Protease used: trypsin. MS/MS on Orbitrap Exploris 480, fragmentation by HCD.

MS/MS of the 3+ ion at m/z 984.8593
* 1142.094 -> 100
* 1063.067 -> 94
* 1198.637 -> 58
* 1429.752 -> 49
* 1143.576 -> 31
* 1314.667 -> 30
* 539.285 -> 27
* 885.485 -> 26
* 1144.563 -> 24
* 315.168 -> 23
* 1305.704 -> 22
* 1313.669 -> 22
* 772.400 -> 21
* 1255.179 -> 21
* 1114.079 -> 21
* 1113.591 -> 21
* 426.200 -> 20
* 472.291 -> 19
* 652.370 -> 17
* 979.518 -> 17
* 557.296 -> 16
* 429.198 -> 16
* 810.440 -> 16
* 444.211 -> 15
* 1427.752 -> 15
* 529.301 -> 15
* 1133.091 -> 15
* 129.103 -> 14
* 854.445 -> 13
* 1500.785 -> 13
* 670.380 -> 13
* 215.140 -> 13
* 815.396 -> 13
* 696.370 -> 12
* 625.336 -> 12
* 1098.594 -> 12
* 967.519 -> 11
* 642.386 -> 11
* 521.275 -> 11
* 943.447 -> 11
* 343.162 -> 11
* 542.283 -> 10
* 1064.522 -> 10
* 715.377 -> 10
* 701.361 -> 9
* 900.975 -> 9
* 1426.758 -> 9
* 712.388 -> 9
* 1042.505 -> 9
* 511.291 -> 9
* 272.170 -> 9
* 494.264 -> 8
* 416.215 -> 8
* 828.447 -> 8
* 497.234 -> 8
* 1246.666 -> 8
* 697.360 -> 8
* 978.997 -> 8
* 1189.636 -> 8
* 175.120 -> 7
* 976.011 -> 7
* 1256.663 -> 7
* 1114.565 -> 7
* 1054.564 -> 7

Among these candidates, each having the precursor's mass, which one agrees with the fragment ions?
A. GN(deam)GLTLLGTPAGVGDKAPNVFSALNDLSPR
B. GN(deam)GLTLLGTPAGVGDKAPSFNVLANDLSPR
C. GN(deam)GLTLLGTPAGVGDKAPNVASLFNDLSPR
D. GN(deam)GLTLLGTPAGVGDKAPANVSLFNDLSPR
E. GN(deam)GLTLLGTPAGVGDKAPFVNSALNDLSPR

(B)

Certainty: 95%
Matched peaks: 175.12 = y(1)+, 272.17 = y(2)+, 472.29 = y(4)+, 701.36 = y(6)+, 772.40 = y(7)+, 885.49 = y(8)+, 1098.59 = y(10)+, 1429.75 = y(13)+, 715.38 = y(13)++, 1500.79 = y(14)+, 900.98 = y(17)++, 1063.07 = y(21)++, 1113.59 = y(22)++, 1142.09 = y(23)++, 1198.64 = y(24)++, 1255.18 = y(25)++, 1305.70 = y(26)++, 343.16 = b(4)+, 444.21 = b(5)+, 557.30 = b(6)+, 670.38 = b(7)+, 828.45 = b(9)+, 854.45 = b(19)++, 967.52 = y(9)-NH3+, 1133.09 = y(23)-H2O++, 1189.64 = y(24)-H2O++, 1246.67 = y(25)-NH3++, 426.20 = b(5)-H2O+, 539.29 = b(6)-H2O+, 652.37 = b(7)-H2O+, 810.44 = b(9)-H2O+, 979.52 = b(11)-NH3+, 976.01 = b(21)-H2O++, 315.17 = a(4)+, 416.22 = a(5)+, 529.30 = a(6)+, 642.39 = a(7)+, 215.14 = internal LT, 497.23 = internal PAGVGD